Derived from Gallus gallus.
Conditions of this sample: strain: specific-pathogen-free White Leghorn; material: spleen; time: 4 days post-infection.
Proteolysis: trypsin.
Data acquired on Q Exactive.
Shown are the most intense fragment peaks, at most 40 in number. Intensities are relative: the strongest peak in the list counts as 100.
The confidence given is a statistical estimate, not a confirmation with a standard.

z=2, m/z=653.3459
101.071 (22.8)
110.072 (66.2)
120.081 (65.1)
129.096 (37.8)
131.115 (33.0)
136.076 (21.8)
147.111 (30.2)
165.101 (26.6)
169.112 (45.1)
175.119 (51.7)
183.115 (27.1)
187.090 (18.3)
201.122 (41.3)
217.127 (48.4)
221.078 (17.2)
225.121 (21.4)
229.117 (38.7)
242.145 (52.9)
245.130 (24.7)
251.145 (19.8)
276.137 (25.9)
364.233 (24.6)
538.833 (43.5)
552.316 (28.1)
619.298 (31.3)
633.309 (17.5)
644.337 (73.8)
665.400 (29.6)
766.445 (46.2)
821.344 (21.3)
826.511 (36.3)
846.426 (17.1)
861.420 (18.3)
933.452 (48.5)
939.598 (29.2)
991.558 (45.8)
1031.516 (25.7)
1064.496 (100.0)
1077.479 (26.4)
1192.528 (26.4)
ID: QGEGPATLTLYR, probability 90%
PTMs: none
Molecular formula: C57H92N16O19
Theoretical neutral mass: 1304.6725 Da
Mass error: +3.7 ppm
Bonds covered: 5 of 11
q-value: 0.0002
Marked peaks:
y1 +R	175.119
y4 +TLY	552.316
y5 +L	665.400
y6 +T	766.445
y9 +GPA	991.558
a1	101.071
precursor-H2O^2	644.337
immonium Y	136.076